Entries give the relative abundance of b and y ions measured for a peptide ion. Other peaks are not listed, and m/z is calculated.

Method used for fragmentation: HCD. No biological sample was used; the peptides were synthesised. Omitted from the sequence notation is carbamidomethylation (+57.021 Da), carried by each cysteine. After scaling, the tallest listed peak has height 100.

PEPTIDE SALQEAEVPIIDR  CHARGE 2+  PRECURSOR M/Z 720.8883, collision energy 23
<peaks>
175.119(9.9) y1
272.160(16.0) b3
290.146(6.2) y2
400.219(13.2) b4
403.230(9.2) y3
529.262(22.5) b5
585.312(26.6) y10 2+
600.299(14.5) b6
613.367(100.0) y5
641.854(23.2) y11 2+
729.341(14.4) b7
828.410(25.7) b8
841.478(39.0) y7
912.515(39.2) y8
1041.557(39.4) y9
</peaks>

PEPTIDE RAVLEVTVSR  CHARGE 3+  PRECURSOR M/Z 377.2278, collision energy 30
<peaks>
175.119(36.2) y1
228.146(4.0) b2
231.637(1.5) y4 2+
262.151(28.1) y2
327.214(34.8) b3
361.219(34.7) y3
440.298(46.0) b4
462.267(80.3) y4
561.336(25.4) y5
569.341(100.0) b5
668.409(9.9) b6
690.378(6.8) y6
</peaks>

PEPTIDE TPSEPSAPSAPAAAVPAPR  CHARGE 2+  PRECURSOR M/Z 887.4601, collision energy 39
<peaks>
175.119(30.2) y1
199.108(54.0) b2
272.172(11.9) y2
286.140(25.4) b3
415.182(27.8) b4
440.262(53.6) y4
539.330(11.2) y5
610.367(9.5) y6
681.404(9.2) y7
849.494(66.3) y9
920.531(11.9) y10
1007.563(12.7) y11
1104.616(100.0) y12
1175.653(12.0) y13
1262.685(16.2) y14
1359.738(55.9) y15
</peaks>

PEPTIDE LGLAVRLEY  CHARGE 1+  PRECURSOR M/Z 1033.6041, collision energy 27
<peaks>
355.234(15.4) b4
580.309(9.9) y4
610.404(45.2) b6
723.488(9.8) b7
852.530(100.0) b8
863.499(9.3) y7
</peaks>

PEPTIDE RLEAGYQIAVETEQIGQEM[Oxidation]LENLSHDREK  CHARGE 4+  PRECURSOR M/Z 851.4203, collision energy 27
<peaks>
345.682(5.8) b6 2+
386.191(0.9) y6 2+
399.235(1.7) b3
409.711(22.5) b7 2+
432.257(3.1) y3
466.253(32.3) b8 2+
470.272(1.7) b4
501.772(38.1) b9 2+
527.294(8.5) b5
547.283(1.8) y4
551.306(13.1) b10 2+
605.628(1.4) y15 3+
615.828(5.6) b11 2+
666.351(5.7) b12 2+
684.342(2.1) y5
690.357(13.1) b6
694.335(1.9) y11 2+
725.011(2.4) y18 3+
730.873(3.0) b13 2+
758.857(3.8) y12 2+
768.025(1.3) y19 3+
771.374(3.1) y6
794.902(3.6) b14 2+
801.048(2.2) y20 3+
818.416(49.8) b7
822.886(6.7) y13 2+
824.727(1.3) y21 3+
851.397(100.0) y14 2+
862.422(1.2) y22 3+
907.939(20.4) y15 2+
931.500(20.9) b8
971.968(19.9) y16 2+
998.501(2.0) y8
1002.537(28.1) b9
1036.489(16.9) y17 2+
1087.013(33.5) y18 2+
1101.605(12.9) b10
1151.534(38.9) y19 2+
1201.069(28.3) y20 2+
1203.086(1.3) b21 2+
1230.648(6.0) b11
1236.587(21.3) y21 2+
1293.129(4.2) y22 2+
1331.695(1.2) b12
1460.738(1.8) b13
1588.797(0.9) b14
1701.786(1.1) y14
</peaks>

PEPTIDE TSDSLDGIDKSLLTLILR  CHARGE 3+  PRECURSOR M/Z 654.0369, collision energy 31
<peaks>
175.119(13.6) y1
189.087(36.3) b2
257.689(1.4) y4 2+
288.203(7.9) y2
304.114(10.1) b3
308.213(2.5) y5 2+
364.755(2.0) y6 2+
391.146(8.1) b4
401.287(21.2) y3
504.230(4.1) b5
514.371(23.8) y4
528.861(5.9) y9 2+
560.262(2.8) b11 2+
586.374(7.1) y10 2+
615.419(49.0) y5
619.257(2.8) b6
642.916(3.3) y11 2+
671.427(32.0) y12 2+
728.503(43.3) y6
728.940(55.1) y13 2+
785.482(22.7) y14 2+
828.998(44.2) y15 2+
841.587(7.7) y7
886.512(100.0) y16 2+
928.619(20.6) y8
930.028(39.2) y17 2+
1056.714(4.1) y9
1119.516(5.9) b11
1171.741(9.3) y10
1232.600(6.6) b12
</peaks>

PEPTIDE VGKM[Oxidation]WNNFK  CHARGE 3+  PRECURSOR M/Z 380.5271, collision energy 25
<peaks>
147.113(5.8) y1
157.097(1.5) b2
216.617(0.1) b4 2+
261.637(0.2) y4 2+
285.192(0.2) b3
294.181(4.2) y2
309.657(0.4) b5 2+
366.679(0.4) b6 2+
408.224(5.8) y3
423.700(0.5) b7 2+
428.195(1.4) y6 2+
432.228(0.4) b4
492.242(7.6) y7 2+
520.753(100.0) y8 2+
522.267(6.2) y4
618.307(0.7) b5
708.346(10.9) y5
732.350(0.2) b6
846.393(0.3) b7
855.382(13.3) y6
</peaks>